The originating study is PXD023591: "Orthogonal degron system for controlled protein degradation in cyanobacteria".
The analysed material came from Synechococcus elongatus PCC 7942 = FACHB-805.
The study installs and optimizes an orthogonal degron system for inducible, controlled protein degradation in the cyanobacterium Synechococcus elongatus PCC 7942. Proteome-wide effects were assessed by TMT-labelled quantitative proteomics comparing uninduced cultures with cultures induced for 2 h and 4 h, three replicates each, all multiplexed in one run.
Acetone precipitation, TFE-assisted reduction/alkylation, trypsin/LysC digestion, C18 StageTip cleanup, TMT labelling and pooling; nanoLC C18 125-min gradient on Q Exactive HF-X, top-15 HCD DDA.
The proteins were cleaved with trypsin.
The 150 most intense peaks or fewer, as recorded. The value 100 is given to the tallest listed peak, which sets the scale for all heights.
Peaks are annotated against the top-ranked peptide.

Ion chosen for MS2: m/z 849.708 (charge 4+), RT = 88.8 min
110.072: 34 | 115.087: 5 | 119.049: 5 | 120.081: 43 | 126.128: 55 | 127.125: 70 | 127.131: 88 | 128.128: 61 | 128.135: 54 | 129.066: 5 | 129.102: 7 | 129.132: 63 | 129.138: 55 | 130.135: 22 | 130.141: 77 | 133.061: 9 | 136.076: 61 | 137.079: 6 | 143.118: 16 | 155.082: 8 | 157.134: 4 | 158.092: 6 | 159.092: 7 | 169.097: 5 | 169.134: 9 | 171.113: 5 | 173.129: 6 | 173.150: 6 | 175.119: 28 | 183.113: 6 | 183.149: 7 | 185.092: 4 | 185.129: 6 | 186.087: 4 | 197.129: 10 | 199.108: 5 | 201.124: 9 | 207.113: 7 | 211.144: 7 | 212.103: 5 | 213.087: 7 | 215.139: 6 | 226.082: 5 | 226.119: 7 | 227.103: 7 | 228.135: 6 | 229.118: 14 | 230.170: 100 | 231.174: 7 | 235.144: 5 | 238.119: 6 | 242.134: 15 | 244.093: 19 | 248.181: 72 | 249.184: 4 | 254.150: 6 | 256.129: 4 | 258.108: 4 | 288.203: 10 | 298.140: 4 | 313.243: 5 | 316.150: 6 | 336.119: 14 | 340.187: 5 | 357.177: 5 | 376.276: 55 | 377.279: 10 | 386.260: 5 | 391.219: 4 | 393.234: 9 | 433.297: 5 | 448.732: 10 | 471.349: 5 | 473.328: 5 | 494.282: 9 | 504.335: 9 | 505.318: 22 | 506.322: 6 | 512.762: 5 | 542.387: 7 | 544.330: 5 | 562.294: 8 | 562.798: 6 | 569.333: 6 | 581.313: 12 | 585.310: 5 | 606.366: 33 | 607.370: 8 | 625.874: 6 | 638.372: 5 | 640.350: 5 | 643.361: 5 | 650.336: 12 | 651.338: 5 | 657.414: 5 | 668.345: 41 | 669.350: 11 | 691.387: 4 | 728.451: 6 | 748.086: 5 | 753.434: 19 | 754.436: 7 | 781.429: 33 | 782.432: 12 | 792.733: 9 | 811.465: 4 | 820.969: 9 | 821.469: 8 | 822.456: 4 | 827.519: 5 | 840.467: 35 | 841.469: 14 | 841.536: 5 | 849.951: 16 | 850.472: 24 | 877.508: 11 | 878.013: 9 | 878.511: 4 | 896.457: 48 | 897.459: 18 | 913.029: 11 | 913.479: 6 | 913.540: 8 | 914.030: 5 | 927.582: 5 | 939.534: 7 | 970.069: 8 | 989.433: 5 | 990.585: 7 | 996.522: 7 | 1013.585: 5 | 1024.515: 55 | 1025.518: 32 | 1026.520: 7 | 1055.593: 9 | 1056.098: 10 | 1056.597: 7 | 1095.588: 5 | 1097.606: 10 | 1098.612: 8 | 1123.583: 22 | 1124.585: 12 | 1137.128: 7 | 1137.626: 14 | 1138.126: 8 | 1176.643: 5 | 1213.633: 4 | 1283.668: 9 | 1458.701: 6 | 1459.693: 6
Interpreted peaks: 376.276 y1 +K[+229.1629], 505.318 y2 +E, 606.366 y3 +T, 753.434 y4 +F, 840.467 y5 +S, 939.534 y6 +V, 1097.606 y8 +GT, 1283.668 y10 +AD, 820.969 y11^2 +K[+229.1629], 877.508 y12^2 +L, 913.029 y13^2 +A, 1055.593 y16^2 +GDL, 1137.128 y17^2 +Y, 393.234 b1 +[+229.1629]-Y, 494.282 b2 +T, 581.313 b3 +S, 668.345 b4 +S, 781.429 b5 +L, 896.457 b6 +D, 1024.515 b7 +Q, 1123.583 b8 +V, 1458.701 b11 +YGD, 822.456 y5-18, 650.336 b4-18, 640.350 a4, 996.522 a7, 1095.588 a8, 157.134 internal LA-28, 173.129 internal SL-28, 183.113 internal SL-18, 185.129 internal LA, 201.124 internal SL, 228.135 internal QV, 229.118 internal LD, 244.093 internal DQ, 298.140 internal SLD-18, 316.150 internal SLD, 336.119 internal YGD, 357.177 internal LDQ, 471.349 internal LK[+229.1629], 542.387 internal ALK[+229.1629], 544.330 internal K[+229.1629]AD, 657.414 internal LK[+229.1629]AD, 120.081 F immonium, 136.076 Y immonium, 230.170 cleaved tag, 126.128 reporter, 127.125 reporter, 127.131 reporter, 128.128 reporter, 128.135 reporter, 129.132 reporter, 129.138 reporter, 130.135 reporter, 130.141 reporter, 137.079 Y immonium iso1, 231.174 cleaved tag iso1, 377.279 y1 iso1, 506.322 y2 iso1, 607.370 y3 iso1, 651.338 b4-18 iso1, 669.350 b4 iso1, 754.436 y4 iso1, 782.432 b5 iso1, 821.469 y11^2 iso1, 841.469 y5 iso1, 878.013 y12^2 iso1, 878.511 y12^2 iso2, 897.459 b6 iso1, 1025.518 b7 iso1, 1026.520 b7 iso2, 1056.098 y16^2 iso1, 1056.597 y16^2 iso2, 1098.612 y8 iso1, 1124.585 b8 iso1, 1137.626 y17^2 iso1, 1138.126 y17^2 iso2, 1459.693 b11 iso1
Sequence: [+229.1629]-YTSSLDQVYGDLALK[+229.1629]ADGTVSFTEK[+229.1629] 0.99
Chemical formula: C144[13C]12H246N31[15N]3O49
Calculated monoisotopic mass: 3394.8117 Da
From protein: Photosystem II extrinsic protein O (psbO, P11472)
Residues: 102-126
Species: Synechococcus elongatus
Observed mass: 3394.803 Da